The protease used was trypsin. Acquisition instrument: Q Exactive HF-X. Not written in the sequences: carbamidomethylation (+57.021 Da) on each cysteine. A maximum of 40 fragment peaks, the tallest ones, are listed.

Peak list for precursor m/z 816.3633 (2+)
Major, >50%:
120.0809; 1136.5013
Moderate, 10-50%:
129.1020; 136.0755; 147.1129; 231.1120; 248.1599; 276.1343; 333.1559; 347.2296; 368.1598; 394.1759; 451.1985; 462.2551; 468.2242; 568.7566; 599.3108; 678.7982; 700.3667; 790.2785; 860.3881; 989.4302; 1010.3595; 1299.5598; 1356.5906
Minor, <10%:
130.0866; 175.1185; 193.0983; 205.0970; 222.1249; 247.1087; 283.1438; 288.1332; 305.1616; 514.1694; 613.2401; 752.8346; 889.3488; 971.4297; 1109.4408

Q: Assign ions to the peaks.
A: 147.11 (y(1)+); 248.16 (y(2)+); 347.23 (y(3)+); 462.26 (y(4)+); 599.31 (y(5)+); 700.37 (y(6)+); 860.39 (y(7)+); 989.43 (y(8)+); 1136.50 (y(9)+); 568.76 (y(9)++); 1299.56 (y(10)+); 1356.59 (y(11)+); 678.80 (y(11)++); 276.13 (b(3)+); 333.16 (b(4)+); 129.10 (y(1)-H2O+); 130.09 (y(1)-NH3+); 971.43 (y(8)-H2O+); 305.16 (a(4)+); 205.10 (int. FG); 368.16 (int. FGY); 514.17 (int. CTHD); 120.08 (immonium F); 136.08 (immonium Y)

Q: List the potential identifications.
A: GAFGYFECTHDVTK, 99%

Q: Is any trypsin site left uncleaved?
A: No site was missed.

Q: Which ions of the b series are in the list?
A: b3 and b4.